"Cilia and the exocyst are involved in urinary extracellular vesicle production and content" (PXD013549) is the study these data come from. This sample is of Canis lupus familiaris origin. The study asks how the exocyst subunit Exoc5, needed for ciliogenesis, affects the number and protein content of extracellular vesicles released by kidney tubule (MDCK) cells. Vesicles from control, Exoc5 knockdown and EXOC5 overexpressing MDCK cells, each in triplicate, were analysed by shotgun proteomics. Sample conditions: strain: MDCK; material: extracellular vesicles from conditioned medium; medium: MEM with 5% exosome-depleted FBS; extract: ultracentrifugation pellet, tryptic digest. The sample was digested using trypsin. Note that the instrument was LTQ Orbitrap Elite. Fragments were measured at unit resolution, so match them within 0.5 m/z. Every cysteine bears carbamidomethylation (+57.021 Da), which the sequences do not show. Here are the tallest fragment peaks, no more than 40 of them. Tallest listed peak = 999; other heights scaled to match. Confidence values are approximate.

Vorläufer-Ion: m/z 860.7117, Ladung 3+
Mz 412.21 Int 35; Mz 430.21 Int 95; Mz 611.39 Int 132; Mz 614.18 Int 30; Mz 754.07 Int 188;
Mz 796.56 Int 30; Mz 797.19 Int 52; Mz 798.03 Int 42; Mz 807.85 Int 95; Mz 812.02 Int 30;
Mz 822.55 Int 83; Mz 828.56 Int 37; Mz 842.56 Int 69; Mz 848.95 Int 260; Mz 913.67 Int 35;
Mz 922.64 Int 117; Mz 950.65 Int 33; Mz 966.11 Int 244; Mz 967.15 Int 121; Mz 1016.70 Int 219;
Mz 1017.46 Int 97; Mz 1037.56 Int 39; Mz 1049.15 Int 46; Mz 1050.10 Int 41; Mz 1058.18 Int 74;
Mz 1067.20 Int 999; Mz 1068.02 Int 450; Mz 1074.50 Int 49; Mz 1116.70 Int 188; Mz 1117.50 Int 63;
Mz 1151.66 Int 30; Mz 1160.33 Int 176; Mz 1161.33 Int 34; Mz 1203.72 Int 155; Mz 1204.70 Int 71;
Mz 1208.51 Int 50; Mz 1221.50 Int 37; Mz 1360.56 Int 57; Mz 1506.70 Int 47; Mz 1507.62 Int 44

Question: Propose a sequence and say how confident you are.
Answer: SSSSVTTSEAHPSTPSSSDESDLER, probability 0.99

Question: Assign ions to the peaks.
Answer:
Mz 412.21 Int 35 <?>; Mz 430.21 Int 95 <b5-H2O>; Mz 611.39 Int 132 <y11++>; Mz 614.18 Int 30 <?>; Mz 754.07 Int 188 <y14++>;
Mz 796.56 Int 30 <?>; Mz 797.19 Int 52 <?>; Mz 798.03 Int 42 <?>; Mz 807.85 Int 95 <?>; Mz 812.02 Int 30 <?>;
Mz 822.55 Int 83 <y15++>; Mz 828.56 Int 37 <?>; Mz 842.56 Int 69 <?>; Mz 848.95 Int 260 <y16-H2O++>; Mz 913.67 Int 35 <?>;
Mz 922.64 Int 117 <y17++>; Mz 950.65 Int 33 <y8>; Mz 966.11 Int 244 <y18++>; Mz 967.15 Int 121 <?>; Mz 1016.70 Int 219 <y19++>;
Mz 1017.46 Int 97 <?>; Mz 1037.56 Int 39 <y9>; Mz 1049.15 Int 46 <?>; Mz 1050.10 Int 41 <?>; Mz 1058.18 Int 74 <y20-H2O++>;
Mz 1067.20 Int 999 <y20++>; Mz 1068.02 Int 450 <?>; Mz 1074.50 Int 49 <b11>; Mz 1116.70 Int 188 <y21++>; Mz 1117.50 Int 63 <?>;
Mz 1151.66 Int 30 <?>; Mz 1160.33 Int 176 <y22++>; Mz 1161.33 Int 34 <?>; Mz 1203.72 Int 155 <y23++ or b24++>; Mz 1204.70 Int 71 <?>;
Mz 1208.51 Int 50 <?>; Mz 1221.50 Int 37 <y11>; Mz 1360.56 Int 57 <?>; Mz 1506.70 Int 47 <y14>; Mz 1507.62 Int 44 <y14 isotope>

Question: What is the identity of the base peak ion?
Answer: At m/z 1067.20 the ion is y20++, which denotes the last 20 residues (TTSEAHPSTPSSSDESDLER), charge 2+.

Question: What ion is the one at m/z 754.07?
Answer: The peak at m/z 754.07 comes from y14++, that is, the last 14 residues (PSTPSSSDESDLER), charge 2+.

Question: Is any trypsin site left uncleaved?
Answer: The peptide contains none.